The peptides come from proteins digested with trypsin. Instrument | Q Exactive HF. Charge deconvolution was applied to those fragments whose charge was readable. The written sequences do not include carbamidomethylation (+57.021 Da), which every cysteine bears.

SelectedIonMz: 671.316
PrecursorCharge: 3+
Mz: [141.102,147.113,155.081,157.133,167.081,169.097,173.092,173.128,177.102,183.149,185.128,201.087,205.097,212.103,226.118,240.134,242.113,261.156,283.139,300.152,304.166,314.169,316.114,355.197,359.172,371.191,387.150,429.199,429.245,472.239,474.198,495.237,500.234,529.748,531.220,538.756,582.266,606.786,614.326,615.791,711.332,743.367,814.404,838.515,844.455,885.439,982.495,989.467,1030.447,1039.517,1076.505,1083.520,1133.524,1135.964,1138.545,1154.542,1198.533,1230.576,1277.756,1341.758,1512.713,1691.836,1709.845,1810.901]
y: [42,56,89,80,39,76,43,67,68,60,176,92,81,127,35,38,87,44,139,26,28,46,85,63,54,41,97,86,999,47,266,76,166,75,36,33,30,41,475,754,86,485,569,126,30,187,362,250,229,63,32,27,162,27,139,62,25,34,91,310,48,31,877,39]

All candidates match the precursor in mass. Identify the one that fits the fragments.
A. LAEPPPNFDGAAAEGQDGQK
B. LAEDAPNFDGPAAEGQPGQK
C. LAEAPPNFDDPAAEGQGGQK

The answer is B.

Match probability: 0.99
Marked peaks: int AP-28 = 141.102; y1 = 147.113; int GP = 155.081; a2 = 157.133; int AP = 169.097; int AE-28 = 173.092; b2 = 185.128; int AE = 201.087; int PN = 212.103; int QP = 226.118; int PAA = 240.134; int APN = 283.139; b3 = 314.169; int AED = 316.114; int PNF = 359.172; int AEDA = 387.150; b4 = 429.199; y4 = 429.245; a5 = 472.239; int PNFD = 474.198; b5 = 500.234; int PNFDG = 531.220; y6 = 614.326; b7 = 711.332; y7 = 743.367; y8 = 814.404; y9 = 885.439; y10 = 982.495; b10 = 1030.447; y11 = 1039.517; y12 = 1154.542; b12 = 1198.533; y15 = 1512.713